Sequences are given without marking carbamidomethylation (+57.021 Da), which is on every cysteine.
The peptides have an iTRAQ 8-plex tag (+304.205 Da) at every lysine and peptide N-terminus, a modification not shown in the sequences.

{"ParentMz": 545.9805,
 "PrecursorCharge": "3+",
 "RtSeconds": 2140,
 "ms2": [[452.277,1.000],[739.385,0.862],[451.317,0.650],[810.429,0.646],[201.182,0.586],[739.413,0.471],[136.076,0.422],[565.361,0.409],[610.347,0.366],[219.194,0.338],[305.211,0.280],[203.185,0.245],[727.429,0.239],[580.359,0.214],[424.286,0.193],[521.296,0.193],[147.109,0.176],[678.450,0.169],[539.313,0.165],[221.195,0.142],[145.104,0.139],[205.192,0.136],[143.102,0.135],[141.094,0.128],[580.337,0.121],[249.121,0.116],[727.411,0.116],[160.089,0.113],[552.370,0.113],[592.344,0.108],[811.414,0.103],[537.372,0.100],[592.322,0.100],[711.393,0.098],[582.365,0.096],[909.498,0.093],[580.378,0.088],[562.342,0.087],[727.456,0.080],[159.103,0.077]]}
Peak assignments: 305.21 [intact tag], 424.29 [a1], 451.32 [y1], 452.28 [b1], 521.30 [b2-H2O], 539.31 [b2], 562.34 [y2-H2O], 580.36 [y2], 582.37 [a3], 592.34 [b3-H2O], 610.35 [b3], 711.39 [a4], 727.43 [y3], 739.39 [b4], 810.43 [b5], 909.50 [b6]
Suggested sequence: FSAEAVFEK (prob. 99%)
Modified residues: only the fixed ones
Elemental formula: C62[13C]14H118N16[15N]2O21
Monoisotopic mass: 1634.9129 Da
Error: +4.1 ppm
Intensity explained: 53%
Backbone bonds with an ion: 8 of 8
Observed mass: 1634.920 Da
Order taken from the database: none

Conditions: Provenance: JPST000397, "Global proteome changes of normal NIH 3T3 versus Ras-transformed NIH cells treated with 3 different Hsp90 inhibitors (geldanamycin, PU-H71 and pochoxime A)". The sample is from Mus musculus. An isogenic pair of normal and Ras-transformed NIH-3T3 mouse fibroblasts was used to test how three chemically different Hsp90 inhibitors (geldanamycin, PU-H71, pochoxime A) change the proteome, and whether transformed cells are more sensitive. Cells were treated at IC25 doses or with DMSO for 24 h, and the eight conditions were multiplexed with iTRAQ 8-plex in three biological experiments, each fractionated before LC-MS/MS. The sample: material: cultured fibroblast cells; time: 24 h treatment; medium: DMEM with 10% fetal bovine serum; mixed in run: normal NIH-3T3 and Ras-transformed NIH-3T3 cells treated with vehicle (DMSO), geldanamycin, PU-H71 or pochoxime A. Protein digestion was performed with trypsin. Tandem mass spectra were obtained on TripleTOF 5600.